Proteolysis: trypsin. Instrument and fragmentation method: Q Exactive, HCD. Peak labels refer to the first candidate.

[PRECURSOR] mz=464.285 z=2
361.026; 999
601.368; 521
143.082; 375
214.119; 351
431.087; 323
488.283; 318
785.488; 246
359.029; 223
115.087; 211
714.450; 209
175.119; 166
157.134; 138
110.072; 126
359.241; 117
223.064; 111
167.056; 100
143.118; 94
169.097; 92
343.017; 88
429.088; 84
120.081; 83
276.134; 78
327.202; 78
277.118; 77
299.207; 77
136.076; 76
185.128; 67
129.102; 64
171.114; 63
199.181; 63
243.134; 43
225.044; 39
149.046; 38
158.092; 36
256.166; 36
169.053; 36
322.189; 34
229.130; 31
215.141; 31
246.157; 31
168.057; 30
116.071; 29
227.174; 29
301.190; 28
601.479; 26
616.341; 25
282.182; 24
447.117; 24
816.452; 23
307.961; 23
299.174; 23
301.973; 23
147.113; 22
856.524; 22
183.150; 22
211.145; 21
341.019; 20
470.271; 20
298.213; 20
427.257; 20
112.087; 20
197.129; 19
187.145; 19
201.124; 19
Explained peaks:
- y1 +R, 175.119
- y2 +A, 246.157
- y3 +I, 359.241
- y4 +E, 488.283
- y5 +I, 601.368
- y5^2, 301.190
- y6 +L, 714.450
- y7 +A, 785.488
- y8 +A, 856.524
- b2 +AA, 143.082
- b3 +A, 214.119
- b4 +L, 327.202
- y1-NH3, 158.092
- y2-NH3, 229.130
- y4-H2O, 470.271
- a2, 115.087
- a4, 299.207
- int. AL-CO, 157.134
- int. AL, 185.128
- int. LI-CO, 199.181
- int. IE-CO, 215.141
- int. LI, 227.174
- int. IE, 243.134
- int. AAL, 256.166
- int. ALI, 298.213
- int. ALIE, 427.257
- immonium R-NH3, 112.087
Proposed peptide: AAALIEIAR
Reliability: 0.99
Modifications: none
Chemical formula: C41H74N12O12
Monoisotopic mass: 926.5549 Da
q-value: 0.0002
Measured neutral mass: 926.555 Da
Order not shown by the fragments: none